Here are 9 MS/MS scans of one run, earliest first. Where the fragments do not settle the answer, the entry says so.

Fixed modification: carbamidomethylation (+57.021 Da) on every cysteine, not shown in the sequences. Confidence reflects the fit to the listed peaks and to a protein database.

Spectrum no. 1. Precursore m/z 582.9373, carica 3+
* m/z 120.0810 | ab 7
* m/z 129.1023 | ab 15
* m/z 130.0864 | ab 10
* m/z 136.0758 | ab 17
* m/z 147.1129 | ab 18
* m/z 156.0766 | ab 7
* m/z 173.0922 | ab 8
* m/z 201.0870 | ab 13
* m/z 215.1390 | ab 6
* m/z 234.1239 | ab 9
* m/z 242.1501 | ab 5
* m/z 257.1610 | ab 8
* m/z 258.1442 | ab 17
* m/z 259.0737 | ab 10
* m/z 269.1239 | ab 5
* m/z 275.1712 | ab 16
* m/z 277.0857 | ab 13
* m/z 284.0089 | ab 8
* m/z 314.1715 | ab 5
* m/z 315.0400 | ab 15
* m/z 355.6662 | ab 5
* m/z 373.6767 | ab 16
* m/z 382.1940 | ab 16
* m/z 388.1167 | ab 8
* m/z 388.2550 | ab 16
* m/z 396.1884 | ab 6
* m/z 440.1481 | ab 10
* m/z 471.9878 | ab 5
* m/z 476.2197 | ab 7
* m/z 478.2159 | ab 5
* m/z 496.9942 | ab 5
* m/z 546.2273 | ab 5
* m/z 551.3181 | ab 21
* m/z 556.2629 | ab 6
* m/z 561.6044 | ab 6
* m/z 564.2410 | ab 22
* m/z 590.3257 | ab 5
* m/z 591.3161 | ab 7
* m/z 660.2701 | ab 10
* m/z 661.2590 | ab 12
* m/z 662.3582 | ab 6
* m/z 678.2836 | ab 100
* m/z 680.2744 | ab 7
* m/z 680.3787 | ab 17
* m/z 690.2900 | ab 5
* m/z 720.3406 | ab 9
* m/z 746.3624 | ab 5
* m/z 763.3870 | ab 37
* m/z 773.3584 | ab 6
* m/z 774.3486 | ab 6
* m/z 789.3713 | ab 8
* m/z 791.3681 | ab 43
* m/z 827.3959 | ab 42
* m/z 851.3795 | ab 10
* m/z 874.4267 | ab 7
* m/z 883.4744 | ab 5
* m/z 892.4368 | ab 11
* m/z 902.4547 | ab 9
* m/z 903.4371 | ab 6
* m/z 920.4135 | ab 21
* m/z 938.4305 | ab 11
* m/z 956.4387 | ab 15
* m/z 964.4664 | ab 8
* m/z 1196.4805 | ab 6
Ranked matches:
* ERYDNLEM[Oxidation]EYLQK, 99%
Fragment ions: 678.28 = b5; 791.37 = b6; 827.40 = y6; 564.24 = b4; 920.41 = b7; 551.32 = y4; 147.11 = y1; 258.14 = y2-NH3; 136.08 = Imm-Y; 388.26 = y3; 275.17 = y2; 129.10 = y1-H2O; 956.44 = y7; 277.09 = EM[Oxidation] internal; 661.26 = b5-NH3; 892.44 = y7-CH4SO; 938.43 = y7-H2O; 259.07 = EM[Oxidation]-H2O internal; 130.09 = y1-NH3; 440.15 = M[Oxidation]EY internal; 660.27 = b5-H2O; 257.16 = y2-H2O; 680.27 = b10 2+; 774.35 = b6-NH3; 396.19 = b6 2+; 773.36 = b6-H2O; 561.60 = precursor-CH4SO 3+; 1196.48 = b9; 242.15 = LQ internal; 269.12 = b2-NH3; 546.23 = b4-H2O

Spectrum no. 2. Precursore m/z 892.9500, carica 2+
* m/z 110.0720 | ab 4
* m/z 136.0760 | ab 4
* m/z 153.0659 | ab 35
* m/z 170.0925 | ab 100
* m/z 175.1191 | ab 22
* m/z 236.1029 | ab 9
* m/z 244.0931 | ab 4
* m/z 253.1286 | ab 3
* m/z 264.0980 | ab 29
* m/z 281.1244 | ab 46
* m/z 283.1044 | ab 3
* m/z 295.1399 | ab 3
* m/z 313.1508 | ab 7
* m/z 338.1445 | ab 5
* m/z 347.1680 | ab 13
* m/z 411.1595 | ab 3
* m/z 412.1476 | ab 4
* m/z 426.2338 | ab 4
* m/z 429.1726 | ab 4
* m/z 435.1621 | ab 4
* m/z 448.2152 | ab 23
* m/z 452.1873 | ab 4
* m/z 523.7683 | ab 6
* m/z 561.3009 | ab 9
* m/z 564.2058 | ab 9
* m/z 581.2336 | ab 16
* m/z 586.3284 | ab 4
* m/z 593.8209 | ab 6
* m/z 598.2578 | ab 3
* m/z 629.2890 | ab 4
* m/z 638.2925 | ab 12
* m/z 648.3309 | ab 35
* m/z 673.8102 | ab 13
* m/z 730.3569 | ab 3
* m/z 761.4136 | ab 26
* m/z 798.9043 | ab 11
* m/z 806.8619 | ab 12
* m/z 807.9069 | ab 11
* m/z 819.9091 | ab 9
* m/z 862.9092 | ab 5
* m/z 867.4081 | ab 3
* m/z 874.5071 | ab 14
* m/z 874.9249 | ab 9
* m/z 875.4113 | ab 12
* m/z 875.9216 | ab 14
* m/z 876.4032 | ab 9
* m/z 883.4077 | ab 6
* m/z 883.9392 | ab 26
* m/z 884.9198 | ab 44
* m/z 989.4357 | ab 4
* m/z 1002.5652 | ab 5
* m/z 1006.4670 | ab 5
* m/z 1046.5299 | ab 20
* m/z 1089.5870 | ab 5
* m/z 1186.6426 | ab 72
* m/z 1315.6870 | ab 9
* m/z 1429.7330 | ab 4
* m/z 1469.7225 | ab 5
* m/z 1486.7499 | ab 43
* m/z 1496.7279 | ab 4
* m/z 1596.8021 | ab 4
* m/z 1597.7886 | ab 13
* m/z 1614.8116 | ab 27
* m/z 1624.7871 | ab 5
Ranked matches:
* [Acetyl]-QQGNEPSQILSLTGDR, 90%
Fragment ions: 1186.64 = y11; 281.12 = b2-H2O; 1486.75 = y14; 648.33 = y6; 1614.81 = y15; 883.94 = precursor-H2O 2+; 761.41 = y7; 448.22 = y4; 175.12 = y1; 581.23 = b5-H2O; 874.51 = y8; 347.17 = y3; 1597.79 = y15-NH3; 807.91 = y15 2+; 798.90 = y15-H2O 2+; 561.30 = y5; 1315.69 = y12; 313.15 = PSQ internal; 593.82 = y11 2+; 1469.72 = y14-NH3; 1089.59 = y10; 1006.47 = b9-H2O; 338.14 = b3-H2O; 1002.57 = y9; 429.17 = QGNE internal; 426.23 = PSQI internal; 1596.80 = y15-H2O; 244.09 = NE internal; 1429.73 = y13; 452.19 = b4-H2O; 295.14 = PSQ-H2O internal

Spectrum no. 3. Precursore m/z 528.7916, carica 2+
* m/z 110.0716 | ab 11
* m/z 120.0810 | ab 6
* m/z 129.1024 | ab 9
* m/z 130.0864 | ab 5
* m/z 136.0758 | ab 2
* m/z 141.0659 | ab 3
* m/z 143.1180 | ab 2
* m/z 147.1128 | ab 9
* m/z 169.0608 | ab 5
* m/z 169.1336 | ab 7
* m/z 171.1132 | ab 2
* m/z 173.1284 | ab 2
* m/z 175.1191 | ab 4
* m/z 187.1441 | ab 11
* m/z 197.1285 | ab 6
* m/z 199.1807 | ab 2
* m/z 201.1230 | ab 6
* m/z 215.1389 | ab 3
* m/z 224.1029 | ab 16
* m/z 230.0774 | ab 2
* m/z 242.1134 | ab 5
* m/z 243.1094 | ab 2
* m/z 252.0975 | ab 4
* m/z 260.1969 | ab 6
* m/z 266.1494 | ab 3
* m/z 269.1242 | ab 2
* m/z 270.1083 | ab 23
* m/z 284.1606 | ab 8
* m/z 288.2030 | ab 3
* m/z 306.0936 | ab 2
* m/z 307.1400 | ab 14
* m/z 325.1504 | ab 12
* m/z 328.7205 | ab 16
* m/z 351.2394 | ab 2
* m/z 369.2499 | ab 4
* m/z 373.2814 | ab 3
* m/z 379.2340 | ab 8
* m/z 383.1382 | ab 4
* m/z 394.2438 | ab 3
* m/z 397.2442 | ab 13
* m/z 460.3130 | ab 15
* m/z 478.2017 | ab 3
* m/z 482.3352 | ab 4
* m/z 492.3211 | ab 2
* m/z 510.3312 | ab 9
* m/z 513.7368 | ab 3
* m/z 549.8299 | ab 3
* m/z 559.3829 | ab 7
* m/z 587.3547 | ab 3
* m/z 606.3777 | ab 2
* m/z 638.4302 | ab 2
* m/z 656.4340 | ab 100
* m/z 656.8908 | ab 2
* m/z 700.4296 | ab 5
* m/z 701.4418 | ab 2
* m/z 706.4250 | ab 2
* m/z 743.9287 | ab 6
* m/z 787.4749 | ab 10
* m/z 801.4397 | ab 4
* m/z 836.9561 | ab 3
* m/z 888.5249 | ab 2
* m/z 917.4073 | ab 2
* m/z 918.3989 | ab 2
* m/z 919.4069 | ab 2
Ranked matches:
* [Gln->pyro-Glu]-QGTMPVSLLK, 99%
Fragment ions: 656.43 = y6; 270.11 = b3; 328.72 = y6 2+; 460.31 = y4; 397.24 = PVSL internal; 787.47 = y7; 147.11 = y1; 129.10 = y1-H2O; 510.33 = PVSLL internal; 284.16 = PVS internal; 559.38 = y5; 169.13 = PV-CO internal; 201.12 = SL internal; 260.20 = y2; 197.13 = PV internal; 130.09 = y1-NH3; 169.06 = b2; 242.11 = a3; 252.10 = b3-H2O; 383.14 = b4-H2O; 373.28 = y3; 266.15 = PVS-H2O internal; 141.07 = a2; 394.24 = y7 2+; 173.13 = SL-CO internal; 638.43 = y6-H2O; 888.52 = y8

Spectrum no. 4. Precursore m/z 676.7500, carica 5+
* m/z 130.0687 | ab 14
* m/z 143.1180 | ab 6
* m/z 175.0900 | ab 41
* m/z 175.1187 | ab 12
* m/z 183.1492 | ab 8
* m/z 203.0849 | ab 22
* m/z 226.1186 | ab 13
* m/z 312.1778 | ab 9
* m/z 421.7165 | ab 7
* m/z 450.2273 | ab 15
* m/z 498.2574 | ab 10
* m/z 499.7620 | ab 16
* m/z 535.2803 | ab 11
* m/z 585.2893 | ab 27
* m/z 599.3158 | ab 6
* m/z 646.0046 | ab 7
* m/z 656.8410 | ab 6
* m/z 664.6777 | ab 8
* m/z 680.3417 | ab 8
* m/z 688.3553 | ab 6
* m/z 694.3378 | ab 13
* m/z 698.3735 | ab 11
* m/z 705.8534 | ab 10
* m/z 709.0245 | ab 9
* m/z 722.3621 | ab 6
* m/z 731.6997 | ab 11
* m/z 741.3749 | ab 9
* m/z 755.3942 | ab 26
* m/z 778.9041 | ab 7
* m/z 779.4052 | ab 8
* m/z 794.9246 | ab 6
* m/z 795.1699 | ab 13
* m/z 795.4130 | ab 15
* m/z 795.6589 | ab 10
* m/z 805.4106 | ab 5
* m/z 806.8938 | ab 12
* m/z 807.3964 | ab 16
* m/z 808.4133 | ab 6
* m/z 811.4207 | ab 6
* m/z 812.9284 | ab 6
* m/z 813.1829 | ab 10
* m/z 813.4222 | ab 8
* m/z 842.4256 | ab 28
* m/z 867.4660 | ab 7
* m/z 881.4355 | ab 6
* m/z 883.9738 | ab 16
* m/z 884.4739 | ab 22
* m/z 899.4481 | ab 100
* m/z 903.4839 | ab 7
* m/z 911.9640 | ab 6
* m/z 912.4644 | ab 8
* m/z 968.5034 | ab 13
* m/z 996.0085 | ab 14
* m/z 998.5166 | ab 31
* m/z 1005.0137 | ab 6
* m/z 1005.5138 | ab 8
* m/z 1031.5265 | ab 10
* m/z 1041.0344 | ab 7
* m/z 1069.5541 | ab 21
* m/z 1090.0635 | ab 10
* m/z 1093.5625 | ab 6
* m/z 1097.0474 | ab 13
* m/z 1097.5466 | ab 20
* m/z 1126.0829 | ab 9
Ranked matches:
* MASQFQIHHLGHPQPILMGSVAVGSGLSWHR picked at isotope +1, 90%
Fragment ions: 899.45 = y8; 175.09 = a2; 998.52 = y9; 842.43 = y7; 585.29 = y4; 755.39 = y6; 884.47 = y17 2+ iso1; 203.08 = b2; 1069.55 = y10; 1097.55 = b20-NH3 2+; 499.76 = y9 2+; 807.40 = b14 2+ iso1; 883.97 = y17 2+; 450.23 = y8 2+; 1097.05 = b20-H2O 2+; 226.12 = PQ internal; 968.50 = b17 2+; 694.34 = b12 2+; 175.12 = y1; 806.89 = b14 2+; 698.37 = y5; 535.28 = y10 2+; 498.26 = y3; 312.18 = y2; 779.41 = y15 2+ iso1; 912.46 = b16 2+ iso1; 421.72 = y7 2+; 778.90 = y15 2+; 646.00 = b17 3+; 911.96 = b16 2+; 1093.56 = y21 2+; 722.36 = y14 2+; 881.44 = y8-H2O; 656.84 = y13 2+

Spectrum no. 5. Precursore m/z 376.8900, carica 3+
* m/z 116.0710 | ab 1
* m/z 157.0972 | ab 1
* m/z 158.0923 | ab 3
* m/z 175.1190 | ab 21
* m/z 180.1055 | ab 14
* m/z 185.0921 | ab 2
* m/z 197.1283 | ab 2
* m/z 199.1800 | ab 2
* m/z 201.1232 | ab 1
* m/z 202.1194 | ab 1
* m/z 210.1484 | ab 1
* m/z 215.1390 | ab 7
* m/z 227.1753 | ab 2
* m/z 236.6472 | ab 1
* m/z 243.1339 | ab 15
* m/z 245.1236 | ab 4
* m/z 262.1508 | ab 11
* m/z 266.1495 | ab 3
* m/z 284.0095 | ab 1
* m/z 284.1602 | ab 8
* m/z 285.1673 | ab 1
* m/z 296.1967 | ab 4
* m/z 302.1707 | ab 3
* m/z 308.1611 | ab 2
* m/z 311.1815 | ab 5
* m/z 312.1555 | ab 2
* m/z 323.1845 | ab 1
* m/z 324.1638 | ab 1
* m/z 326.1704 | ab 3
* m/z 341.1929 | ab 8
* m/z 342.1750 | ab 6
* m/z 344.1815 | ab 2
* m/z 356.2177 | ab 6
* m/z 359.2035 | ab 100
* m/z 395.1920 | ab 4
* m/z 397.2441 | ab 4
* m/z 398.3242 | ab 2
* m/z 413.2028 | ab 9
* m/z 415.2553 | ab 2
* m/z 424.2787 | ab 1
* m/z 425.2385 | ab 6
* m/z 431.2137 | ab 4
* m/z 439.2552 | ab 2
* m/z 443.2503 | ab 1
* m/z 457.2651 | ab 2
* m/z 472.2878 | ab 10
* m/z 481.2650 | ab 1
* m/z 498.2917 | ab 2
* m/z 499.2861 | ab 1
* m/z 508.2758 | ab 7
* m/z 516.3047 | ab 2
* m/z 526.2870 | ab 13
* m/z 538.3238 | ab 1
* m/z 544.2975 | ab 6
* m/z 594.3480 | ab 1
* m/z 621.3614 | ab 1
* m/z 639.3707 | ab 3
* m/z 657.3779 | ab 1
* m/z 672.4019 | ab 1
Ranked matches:
* IEITSLLPSR, 90%
Fragment ions: 359.20 = y3; 175.12 = y1; 243.13 = b2; 180.11 = y3 2+; 526.29 = b5-H2O; 262.15 = y2; 472.29 = y4; 284.16 = ITS-H2O internal; 341.19 = y3-H2O; 215.14 = a2; 544.30 = b5; 342.18 = y3-NH3; 356.22 = b3; 431.21 = EITS internal; 245.12 = y2-NH3; 326.17 = EIT-H2O internal; 639.37 = b6-H2O; 158.09 = y1-NH3; 302.17 = ITS internal; 227.18 = LL internal; 344.18 = EIT internal; 415.26 = ITSL internal; 457.27 = b4; 185.09 = PS internal; 516.30 = a5; 199.18 = LL-CO internal; 439.26 = b4-H2O; 657.38 = b6; 201.12 = SL internal; 236.65 = y4 2+; 499.29 = y9-H2O 2+; 672.40 = y6; 157.10 = PS-CO internal

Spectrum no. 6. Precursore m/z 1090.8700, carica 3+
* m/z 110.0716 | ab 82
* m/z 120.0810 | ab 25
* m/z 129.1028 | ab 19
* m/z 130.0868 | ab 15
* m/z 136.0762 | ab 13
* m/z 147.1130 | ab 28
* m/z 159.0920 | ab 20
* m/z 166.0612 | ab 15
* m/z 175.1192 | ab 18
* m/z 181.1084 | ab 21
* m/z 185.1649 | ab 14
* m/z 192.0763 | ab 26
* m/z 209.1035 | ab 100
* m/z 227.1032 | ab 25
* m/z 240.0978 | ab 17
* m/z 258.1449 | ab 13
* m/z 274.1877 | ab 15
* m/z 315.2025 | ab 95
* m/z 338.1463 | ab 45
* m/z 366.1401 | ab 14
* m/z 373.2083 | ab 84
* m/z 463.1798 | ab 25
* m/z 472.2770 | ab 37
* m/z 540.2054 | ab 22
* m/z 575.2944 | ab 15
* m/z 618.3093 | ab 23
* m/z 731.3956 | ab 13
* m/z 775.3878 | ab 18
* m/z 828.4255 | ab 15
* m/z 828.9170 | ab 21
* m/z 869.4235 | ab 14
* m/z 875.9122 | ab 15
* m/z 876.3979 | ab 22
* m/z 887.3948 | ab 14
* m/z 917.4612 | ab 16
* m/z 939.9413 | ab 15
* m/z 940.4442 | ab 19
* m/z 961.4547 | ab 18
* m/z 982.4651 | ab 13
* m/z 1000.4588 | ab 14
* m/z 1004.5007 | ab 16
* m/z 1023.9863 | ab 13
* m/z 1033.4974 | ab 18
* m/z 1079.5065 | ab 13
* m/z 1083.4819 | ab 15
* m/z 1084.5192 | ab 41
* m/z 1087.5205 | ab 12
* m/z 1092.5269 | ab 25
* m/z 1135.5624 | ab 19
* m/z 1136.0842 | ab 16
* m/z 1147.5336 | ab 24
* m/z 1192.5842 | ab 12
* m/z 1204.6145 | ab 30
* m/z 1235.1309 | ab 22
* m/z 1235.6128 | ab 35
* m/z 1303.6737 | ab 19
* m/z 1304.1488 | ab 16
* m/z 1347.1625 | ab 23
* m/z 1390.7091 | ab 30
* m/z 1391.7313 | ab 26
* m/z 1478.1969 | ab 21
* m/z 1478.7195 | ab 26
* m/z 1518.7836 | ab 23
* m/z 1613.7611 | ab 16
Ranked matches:
* [Acetyl]-SSTFLSHSISNQANVHQSVISSWLSTDPAK, 90%
Fragment ions: 315.20 = y3; 110.07 = Imm-H; 1204.61 = y11; 1390.71 = y13; 147.11 = y1; 1478.72 = b27 2+; 120.08 = Imm-F; 1347.16 = y25 2+; 618.31 = y6; 1518.78 = y14; 1235.13 = y23 2+; 159.09 = Imm-W; 1303.67 = y12; 129.10 = y1-H2O; 1004.50 = y9; 917.46 = y8; 130.09 = y1-NH3; 828.43 = y15 2+; 731.40 = y7

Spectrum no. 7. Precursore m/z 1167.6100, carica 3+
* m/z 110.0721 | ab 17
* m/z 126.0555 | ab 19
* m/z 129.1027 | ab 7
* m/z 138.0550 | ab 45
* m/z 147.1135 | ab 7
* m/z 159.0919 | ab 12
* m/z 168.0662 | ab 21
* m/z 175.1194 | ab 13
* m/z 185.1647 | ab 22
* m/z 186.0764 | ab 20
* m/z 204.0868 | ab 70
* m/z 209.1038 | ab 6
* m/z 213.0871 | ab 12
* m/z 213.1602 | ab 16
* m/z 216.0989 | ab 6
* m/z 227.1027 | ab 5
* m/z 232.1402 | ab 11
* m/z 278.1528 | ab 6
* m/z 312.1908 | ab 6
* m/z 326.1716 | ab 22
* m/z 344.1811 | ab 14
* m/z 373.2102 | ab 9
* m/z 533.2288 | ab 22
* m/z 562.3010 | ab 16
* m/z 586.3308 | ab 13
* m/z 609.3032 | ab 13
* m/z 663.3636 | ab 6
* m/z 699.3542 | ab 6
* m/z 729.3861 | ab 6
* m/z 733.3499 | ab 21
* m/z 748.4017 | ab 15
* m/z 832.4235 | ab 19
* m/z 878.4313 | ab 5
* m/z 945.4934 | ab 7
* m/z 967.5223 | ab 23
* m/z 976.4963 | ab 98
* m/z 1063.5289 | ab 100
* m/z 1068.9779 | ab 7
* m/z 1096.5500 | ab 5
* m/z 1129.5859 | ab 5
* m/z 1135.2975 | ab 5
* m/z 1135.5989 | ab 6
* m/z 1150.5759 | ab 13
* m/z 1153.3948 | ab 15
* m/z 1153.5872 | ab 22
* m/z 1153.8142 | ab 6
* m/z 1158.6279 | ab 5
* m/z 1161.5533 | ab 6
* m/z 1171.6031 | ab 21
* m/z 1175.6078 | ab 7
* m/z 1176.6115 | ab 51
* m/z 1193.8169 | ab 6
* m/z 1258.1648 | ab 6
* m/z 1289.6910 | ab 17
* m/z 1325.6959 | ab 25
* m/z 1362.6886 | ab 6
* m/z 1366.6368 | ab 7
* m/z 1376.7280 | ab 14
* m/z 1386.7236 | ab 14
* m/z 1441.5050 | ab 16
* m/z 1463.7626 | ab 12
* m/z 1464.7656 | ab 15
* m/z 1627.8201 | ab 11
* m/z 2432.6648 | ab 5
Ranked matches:
* ETLLNSATTSLNSKVVSQYSSLLSPMSVNAVMK picked at isotope +1, 80%
* ETLLNSATTSLNSKVVSQ[Deamidated]YSSLLSPMSVNAVMK, 5%
* none of these, 15%
Fragment ions (first sequence): 1063.53 = y10; 976.50 = y9; 1176.61 = y11; 1153.59 = b22-H2O 2+; 326.17 = b3-H2O; 1289.69 = y12; 562.30 = y5; 748.40 = y7; 1464.77 = y14 iso1; 1376.73 = y13; 344.18 = b3; 1463.76 = y14; 213.09 = b2-H2O; 147.11 = y1; 129.10 = y1-H2O; 278.15 = y2

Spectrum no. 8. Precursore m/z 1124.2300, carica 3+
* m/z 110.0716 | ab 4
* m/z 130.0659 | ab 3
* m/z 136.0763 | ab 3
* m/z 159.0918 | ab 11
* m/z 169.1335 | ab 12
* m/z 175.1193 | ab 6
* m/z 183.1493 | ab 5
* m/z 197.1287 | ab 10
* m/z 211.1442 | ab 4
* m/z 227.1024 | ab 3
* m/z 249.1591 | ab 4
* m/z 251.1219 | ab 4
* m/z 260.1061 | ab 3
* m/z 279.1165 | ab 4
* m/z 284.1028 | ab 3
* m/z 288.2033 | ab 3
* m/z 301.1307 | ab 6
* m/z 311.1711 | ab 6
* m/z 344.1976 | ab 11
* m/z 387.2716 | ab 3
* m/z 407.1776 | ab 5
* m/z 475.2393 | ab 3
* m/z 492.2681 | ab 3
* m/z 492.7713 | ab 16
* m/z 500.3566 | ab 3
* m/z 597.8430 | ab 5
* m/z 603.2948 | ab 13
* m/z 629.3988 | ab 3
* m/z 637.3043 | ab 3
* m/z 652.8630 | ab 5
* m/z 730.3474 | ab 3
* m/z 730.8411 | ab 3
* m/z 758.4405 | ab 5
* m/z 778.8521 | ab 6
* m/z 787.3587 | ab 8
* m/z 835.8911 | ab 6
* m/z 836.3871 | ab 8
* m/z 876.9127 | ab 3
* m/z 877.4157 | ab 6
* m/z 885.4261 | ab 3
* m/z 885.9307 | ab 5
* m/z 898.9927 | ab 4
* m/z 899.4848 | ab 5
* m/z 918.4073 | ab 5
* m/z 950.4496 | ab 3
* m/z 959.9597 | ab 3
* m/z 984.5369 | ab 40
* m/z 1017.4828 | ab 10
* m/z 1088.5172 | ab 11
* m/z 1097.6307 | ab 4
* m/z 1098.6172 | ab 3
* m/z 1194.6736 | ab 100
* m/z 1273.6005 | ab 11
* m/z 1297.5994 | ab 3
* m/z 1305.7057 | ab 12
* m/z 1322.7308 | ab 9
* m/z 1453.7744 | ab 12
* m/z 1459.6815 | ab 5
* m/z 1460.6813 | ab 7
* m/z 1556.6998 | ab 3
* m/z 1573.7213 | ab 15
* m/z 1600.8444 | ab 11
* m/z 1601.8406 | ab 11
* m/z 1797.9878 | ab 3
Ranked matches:
* YINFEHNVAGQWNPVFMQPLPEEEIVIR picked at isotope +1, 90%
Fragment ions: 1194.67 = y10; 984.54 = y8; 492.77 = y8 2+; 1573.72 = b13; 603.29 = PVFMQ internal; 1453.77 = y12; 169.13 = PV-CO internal; 1305.71 = y11-NH3; 1601.84 = y13 iso1; 159.09 = Imm-W; 1088.52 = b9; 344.20 = PVF internal; 1273.60 = b11; 1600.84 = y13; 197.13 = PV internal; 1017.48 = b8; 1322.73 = y11; 787.36 = b13 2+; 836.39 = b14 2+ iso1; 1460.68 = b12 iso1; 835.89 = b14 2+; 175.12 = y1; 877.42 = b15-NH3 2+ iso1; 301.13 = WN internal; 778.85 = b13-NH3 2+; 311.17 = NPV internal; 183.15 = PL-CO internal; 407.18 = FMQ internal; 652.86 = y11-H2O 2+; 1459.68 = b12; 918.41 = b7; 758.44 = y6; 885.93 = b15 2+ iso1; 597.84 = y10 2+; 249.16 = a2; 110.07 = Imm-H; 1097.63 = y9; 251.12 = FM-CO internal; 279.12 = FM internal; 211.14 = PL internal; 898.99 = y15 2+; 876.91 = b15-NH3 2+; 629.40 = y5; 730.35 = b12 2+; 288.20 = y2; 637.30 = b11 2+; 1556.70 = b13-NH3; 885.43 = b15 2+; 227.10 = PE internal; 136.08 = Imm-Y; 387.27 = y3; 475.24 = PVFM internal; 260.11 = MQ internal; 500.36 = y4; 950.45 = b16-NH3 2+

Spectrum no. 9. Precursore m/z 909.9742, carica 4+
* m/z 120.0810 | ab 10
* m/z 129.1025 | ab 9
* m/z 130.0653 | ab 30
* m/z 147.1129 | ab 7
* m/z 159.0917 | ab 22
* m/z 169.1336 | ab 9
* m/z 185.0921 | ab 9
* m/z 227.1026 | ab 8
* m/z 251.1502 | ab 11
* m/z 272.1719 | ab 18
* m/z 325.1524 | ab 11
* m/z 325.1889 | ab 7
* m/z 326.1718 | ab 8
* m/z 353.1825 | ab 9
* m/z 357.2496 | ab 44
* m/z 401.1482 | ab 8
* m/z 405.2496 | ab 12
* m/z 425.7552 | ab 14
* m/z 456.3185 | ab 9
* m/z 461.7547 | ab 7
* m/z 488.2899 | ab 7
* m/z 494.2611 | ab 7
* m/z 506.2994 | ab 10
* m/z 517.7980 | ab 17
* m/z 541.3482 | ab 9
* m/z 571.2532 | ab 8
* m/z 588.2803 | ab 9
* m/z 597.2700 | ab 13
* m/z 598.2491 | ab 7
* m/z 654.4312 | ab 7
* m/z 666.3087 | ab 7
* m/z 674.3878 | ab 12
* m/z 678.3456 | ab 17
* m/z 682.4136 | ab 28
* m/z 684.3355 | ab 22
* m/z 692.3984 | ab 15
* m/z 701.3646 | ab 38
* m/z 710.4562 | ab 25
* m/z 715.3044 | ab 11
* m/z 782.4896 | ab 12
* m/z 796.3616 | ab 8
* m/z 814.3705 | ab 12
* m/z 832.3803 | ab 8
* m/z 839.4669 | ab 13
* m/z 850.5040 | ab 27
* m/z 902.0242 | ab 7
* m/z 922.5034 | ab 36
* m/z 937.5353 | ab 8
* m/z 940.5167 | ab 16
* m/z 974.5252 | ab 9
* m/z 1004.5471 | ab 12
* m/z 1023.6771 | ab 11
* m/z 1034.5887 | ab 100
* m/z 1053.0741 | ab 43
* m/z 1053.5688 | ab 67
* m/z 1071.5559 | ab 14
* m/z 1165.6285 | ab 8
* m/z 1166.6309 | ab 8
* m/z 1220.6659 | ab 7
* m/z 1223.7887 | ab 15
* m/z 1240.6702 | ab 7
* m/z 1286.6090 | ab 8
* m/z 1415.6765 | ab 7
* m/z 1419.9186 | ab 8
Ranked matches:
* AASLMNIPSTSSWSVPPPLTSVFTMPSPAPEVPLK, 90%
Fragment ions: 1034.59 = y10; 1053.57 = y20 2+ iso1; 357.25 = y3; 1053.07 = y20 2+; 701.36 = b7; 682.41 = y6; 850.50 = y8; 684.34 = b7-NH3; 159.09 = Imm-W; 517.80 = y10 2+; 425.76 = y8 2+; 405.25 = PPPL internal; 1004.55 = y19 2+; 506.30 = PPPLT internal; 120.08 = Imm-F; 456.32 = y4; 129.10 = y1-H2O; 353.18 = PSPA internal; 588.28 = b6; 185.09 = PS internal; 937.54 = y9; 571.25 = b6-NH3; 1166.63 = y11 iso1; 1165.63 = y11; 227.10 = PE internal; 326.17 = PEV internal; 494.26 = PAPEV internal; 325.19 = b4-H2O; 147.11 = y1

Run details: The sample comes from Homo sapiens. The protein sample was treated with trypsin for digestion. Fragmentation by HCD.